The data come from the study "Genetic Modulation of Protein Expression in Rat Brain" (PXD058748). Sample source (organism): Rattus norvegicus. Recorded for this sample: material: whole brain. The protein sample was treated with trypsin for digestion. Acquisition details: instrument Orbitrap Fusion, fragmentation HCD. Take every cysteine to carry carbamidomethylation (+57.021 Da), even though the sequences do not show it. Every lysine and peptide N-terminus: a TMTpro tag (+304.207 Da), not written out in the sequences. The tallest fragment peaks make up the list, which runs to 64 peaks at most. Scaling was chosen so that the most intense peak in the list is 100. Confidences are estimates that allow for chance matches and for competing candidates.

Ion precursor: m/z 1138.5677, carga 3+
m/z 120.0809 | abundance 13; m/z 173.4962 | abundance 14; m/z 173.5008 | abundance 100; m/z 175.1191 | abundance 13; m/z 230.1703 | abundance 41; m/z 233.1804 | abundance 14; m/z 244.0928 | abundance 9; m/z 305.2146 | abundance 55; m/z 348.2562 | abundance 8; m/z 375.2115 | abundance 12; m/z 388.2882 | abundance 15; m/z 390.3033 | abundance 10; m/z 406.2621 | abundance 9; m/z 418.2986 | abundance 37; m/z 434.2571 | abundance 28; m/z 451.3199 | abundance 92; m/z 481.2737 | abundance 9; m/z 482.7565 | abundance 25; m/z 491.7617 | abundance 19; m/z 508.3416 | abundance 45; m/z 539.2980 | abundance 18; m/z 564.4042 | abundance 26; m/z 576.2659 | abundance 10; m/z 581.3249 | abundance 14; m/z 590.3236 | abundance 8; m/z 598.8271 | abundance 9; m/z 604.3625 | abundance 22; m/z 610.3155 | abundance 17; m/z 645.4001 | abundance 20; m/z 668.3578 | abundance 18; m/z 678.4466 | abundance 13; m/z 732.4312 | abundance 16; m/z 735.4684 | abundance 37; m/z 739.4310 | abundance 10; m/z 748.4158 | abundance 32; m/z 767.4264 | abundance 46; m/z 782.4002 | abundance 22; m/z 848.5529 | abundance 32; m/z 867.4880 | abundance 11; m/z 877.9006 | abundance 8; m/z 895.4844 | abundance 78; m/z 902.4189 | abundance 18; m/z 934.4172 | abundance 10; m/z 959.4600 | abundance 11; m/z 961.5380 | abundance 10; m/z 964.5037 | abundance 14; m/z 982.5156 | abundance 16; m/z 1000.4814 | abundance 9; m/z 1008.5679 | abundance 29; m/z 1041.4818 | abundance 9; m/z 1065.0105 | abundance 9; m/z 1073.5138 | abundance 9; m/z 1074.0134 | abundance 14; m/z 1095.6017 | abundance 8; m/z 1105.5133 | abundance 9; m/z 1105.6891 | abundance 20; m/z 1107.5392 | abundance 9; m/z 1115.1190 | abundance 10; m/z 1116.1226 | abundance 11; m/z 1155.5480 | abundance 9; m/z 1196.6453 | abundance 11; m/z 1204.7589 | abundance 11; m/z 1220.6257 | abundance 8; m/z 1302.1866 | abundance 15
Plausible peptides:
* EFSVQSLTSVVNEECFYETQSHGK (99%)
Elemental formula: C137[13C]14H231N33[15N]4O50S | Theoretical neutral mass: 3412.6742 Da | Explained intensity: 40% | Bond coverage: 13 of 23 | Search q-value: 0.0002 | From protein: TIAM Rac1 associated GEF 2 (Tiam2, D3ZMS5) | Precursor neutral mass: 3412.681 Da | Order not shown by the fragments: S9-E18, T19-Q20
Peak assignments:
120.08: F immonium
305.21: tag ion
406.26: a1
434.26: b1
451.32: y1
481.27: y6 2+
508.34: y2
581.32: b2
645.40: y3
668.36: b3
732.43: y4
739.43: a4
767.43: b4
867.49: a5
895.48: b5
961.54: y6
964.50: b6-H2O
982.52: b6
1095.60: b7
1196.65: b8